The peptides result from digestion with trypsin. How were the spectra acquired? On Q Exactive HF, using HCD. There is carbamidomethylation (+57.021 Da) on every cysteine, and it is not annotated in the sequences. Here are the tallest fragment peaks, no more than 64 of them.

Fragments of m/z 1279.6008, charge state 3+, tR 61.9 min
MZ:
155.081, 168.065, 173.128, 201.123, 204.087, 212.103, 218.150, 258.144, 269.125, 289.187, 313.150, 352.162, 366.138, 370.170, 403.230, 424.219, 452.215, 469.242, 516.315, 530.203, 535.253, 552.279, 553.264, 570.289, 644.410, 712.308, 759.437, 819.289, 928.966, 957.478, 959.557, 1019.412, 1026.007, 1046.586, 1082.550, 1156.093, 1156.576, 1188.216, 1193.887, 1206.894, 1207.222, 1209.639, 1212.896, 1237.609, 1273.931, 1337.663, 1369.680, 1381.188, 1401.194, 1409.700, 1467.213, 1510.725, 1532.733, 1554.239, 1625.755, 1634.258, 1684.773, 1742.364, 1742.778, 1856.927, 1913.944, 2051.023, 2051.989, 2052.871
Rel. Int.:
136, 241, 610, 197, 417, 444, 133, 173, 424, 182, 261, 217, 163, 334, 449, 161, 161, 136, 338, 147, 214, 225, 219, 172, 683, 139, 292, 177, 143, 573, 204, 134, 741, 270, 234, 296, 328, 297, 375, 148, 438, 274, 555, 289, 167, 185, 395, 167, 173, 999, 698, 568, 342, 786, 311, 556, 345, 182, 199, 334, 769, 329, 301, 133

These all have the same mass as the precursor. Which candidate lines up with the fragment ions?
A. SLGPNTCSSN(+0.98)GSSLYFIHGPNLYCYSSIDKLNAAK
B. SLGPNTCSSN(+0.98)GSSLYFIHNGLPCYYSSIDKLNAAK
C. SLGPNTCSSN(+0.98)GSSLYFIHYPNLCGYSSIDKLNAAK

Candidate A, SLGPNTCSSN(+0.98)GSSLYFIHGPNLYCYSSIDKLNAAK. b and y ion matches: 33 for A, 30 for B and 29 for C.

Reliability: 99%
Peaks accounted for: 1409.700 (y25^2), 1554.239 (y28^2), 1913.944 (y17), 1026.007 (y18^2), 1467.213 (y26^2), 644.410 (y6), 173.128 (a2), 957.478 (y17^2), 1510.725 (y27^2), 1634.258 (y29^2), 1212.896 (y33^3), 403.230 (y4), 212.103 (internal-PN), 269.125 (internal-GPN), 1369.680 (y12), 1193.887 (y32^3), 1684.773 (y30^2), 1532.733 (y13), 516.315 (y5), 370.170 (internal-GPNT), 1856.927 (y16), 2051.023 (y18), 1625.755 (y29-17^2), 1156.093 (y20^2), 759.437 (y7), 1237.609 (y21^2), 1209.639 (y11), 1046.586 (y10), 313.150 (internal-PNT), 1082.550 (y19^2), 552.279 (b6-18), 553.264 (b6-17), 959.557 (y9), 201.123 (b2), 1337.663 (y23^2), 289.187 (y3), 258.144 (b3), 1401.194 (y25-17^2), 570.289 (b6), 1381.188 (y24^2), 1273.931 (prec-17^3), 452.215 (b5-17), 928.966 (y16^2), 712.308 (b7-18), 155.081 (internal-GP), 469.242 (b5), 1019.412 (b10), 218.150 (y2)